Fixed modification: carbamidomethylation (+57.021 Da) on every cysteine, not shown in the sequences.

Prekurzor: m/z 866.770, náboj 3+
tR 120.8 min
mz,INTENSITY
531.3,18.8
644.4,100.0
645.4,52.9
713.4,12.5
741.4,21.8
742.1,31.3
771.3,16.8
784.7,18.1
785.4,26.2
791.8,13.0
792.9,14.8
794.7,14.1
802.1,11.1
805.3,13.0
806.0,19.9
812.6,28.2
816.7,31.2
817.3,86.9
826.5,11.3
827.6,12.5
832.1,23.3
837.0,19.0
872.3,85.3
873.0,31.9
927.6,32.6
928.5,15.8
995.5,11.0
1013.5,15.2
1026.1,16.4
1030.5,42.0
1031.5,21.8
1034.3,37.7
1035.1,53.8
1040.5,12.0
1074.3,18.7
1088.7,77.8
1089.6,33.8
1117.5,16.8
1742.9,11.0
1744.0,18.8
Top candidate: CVLDTNTILSPGETGLAPDLPCVR (0.90)
Mods: only the fixed ones; Calculated mass: 2597.2829 Da; Explained intensity: 46%; Bonds covered: 7 of 23; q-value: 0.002; Source protein: GEO09033p1 (BcDNA:LP01642, Q9VYV6); Residues: 42-65; Measured neutral mass: 2597.288 Da; Residues whose order the peaks leave open: C1-L9, P11-G15, P18-D19, P21-R24
Explained peaks:
* 531.3 = y4+
* 644.4 = y5+
* 927.6 = y8+
* 1040.5 = y9+
* 784.7 = y15++
* 1030.5 = b9+
* 1117.5 = b10+
* 1742.9 = b17+
* 872.3 = b17++
* 1034.3 = b20++
* 1013.5 = b9-NH3+
* 827.6 = b16-H2O++
* 1074.3 = b21-H2O++
* 741.4 = y14++ or y6-H2O+
* 645.4 = y5+ iso1
* 928.5 = y8+ iso1
* 1031.5 = b9+ iso1

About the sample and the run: The sample originates from Drosophila melanogaster. Recorded for this sample: material: whole larvae; genotype: act-Gal4, Gal80ts > UAS-Ihog-RFP; treatment: RFP-Trap pull-down of Ihog-RFP; time: 18 h transgene expression; extract: RFP-Trap immunoprecipitate. The digesting enzyme was trypsin. Note that the data were acquired on LTQ Orbitrap Velos with CID fragmentation. Low-resolution MS/MS; allow 0.5 m/z on fragment masses.